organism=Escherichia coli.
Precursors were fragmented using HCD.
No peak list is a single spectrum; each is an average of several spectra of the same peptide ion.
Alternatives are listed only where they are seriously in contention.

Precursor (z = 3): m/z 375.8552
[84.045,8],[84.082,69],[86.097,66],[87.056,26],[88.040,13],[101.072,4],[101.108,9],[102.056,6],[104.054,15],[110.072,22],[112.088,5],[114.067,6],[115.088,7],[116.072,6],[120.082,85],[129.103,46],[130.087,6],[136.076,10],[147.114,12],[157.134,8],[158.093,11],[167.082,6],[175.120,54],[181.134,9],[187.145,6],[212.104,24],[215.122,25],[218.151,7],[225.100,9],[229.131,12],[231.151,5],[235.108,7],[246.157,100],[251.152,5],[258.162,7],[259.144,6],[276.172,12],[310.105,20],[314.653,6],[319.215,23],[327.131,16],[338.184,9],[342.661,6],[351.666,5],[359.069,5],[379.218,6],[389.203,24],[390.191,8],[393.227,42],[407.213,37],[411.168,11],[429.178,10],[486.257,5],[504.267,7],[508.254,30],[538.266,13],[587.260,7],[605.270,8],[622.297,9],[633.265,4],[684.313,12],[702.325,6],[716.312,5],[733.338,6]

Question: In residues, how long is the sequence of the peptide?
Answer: The peptide is 9 residues long.

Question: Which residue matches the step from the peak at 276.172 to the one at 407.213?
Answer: Here the gap is 131.041, a match for methionine (M) with its residue mass of 131.040.

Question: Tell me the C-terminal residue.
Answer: Arginine, written R.

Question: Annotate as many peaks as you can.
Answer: 84.082 = imm. K-17; 87.056 = imm. N; 88.040 = imm. D; 101.108 = a1; 104.054 = imm. M; 112.088 = imm. R-17; 120.082 = imm. F; 158.093 = y1-17; 175.120 = y1; 212.104 = PN internal; 229.131 = y2-17; 246.157 = y2; 258.162 = b2-18; 259.144 = b2-17; 276.172 = b2; 327.131 = PND internal; 351.666 = y6-17^2; 379.218 = a3; 389.203 = b3-18; 390.191 = b3-17; 393.227 = y3; 407.213 = b3; 486.257 = b4-18; 504.267 = b4; 508.254 = y4; 605.270 = y5-17; 622.297 = y5; 702.325 = y6-17; 716.312 = b6-17; 733.338 = b6

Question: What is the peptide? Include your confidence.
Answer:
- KFMPNDFAR - confident, 99%

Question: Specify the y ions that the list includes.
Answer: y1, y2, y3, y4 and y5.